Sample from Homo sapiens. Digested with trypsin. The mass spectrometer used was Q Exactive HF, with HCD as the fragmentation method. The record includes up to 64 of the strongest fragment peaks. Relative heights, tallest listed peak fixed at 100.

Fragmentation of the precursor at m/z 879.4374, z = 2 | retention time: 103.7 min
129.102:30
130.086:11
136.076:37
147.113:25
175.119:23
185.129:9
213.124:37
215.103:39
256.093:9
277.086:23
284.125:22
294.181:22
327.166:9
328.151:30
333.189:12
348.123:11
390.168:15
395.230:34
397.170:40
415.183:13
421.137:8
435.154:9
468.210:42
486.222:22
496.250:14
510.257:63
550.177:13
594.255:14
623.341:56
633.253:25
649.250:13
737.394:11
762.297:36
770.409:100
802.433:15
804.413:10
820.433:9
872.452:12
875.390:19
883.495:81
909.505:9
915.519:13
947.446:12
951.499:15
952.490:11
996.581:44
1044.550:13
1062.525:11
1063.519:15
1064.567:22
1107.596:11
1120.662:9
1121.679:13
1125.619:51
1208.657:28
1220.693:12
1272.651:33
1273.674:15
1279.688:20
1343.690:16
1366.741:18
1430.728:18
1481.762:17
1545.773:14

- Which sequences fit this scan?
  [+42.0106]-AVDSAM[+15.9949]ELLFLDTFK
Conf.: 99%

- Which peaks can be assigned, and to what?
  y1-H2O = 129.102, y1-NH3 = 130.086, y1 = 147.113, a2 = 185.129, b2 = 213.124, int(VD) = 215.103, int(M[+15.9949]E) = 277.086, y2 = 294.181, b3 = 328.151, int(AM[+15.9949]E) = 348.123, int(M[+15.9949]EL) = 390.168, y3 = 395.230, b4-H2O = 397.170, b4 = 415.183, int(DSAM[+15.9949]) = 421.137, int(SAM[+15.9949]E) = 435.154, b5-H2O = 468.210, b5 = 486.222, y4 = 510.257, y5 = 623.341, b6 = 633.253, b7 = 762.297, y6 = 770.409, b8 = 875.390, y7 = 883.495, y8 = 996.581, y9 = 1125.619, y10-CH4SO = 1208.657, y10 = 1272.651, y11-CH4SO = 1279.688, y11 = 1343.690, y12 = 1430.728, y13-CH4SO = 1481.762

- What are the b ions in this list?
  b2, b3, b4, b5, b6, b7 and b8.

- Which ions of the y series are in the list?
  y1, y2, y3, y4, y5, y6, y7, y8, y9, y10, y11 and y12.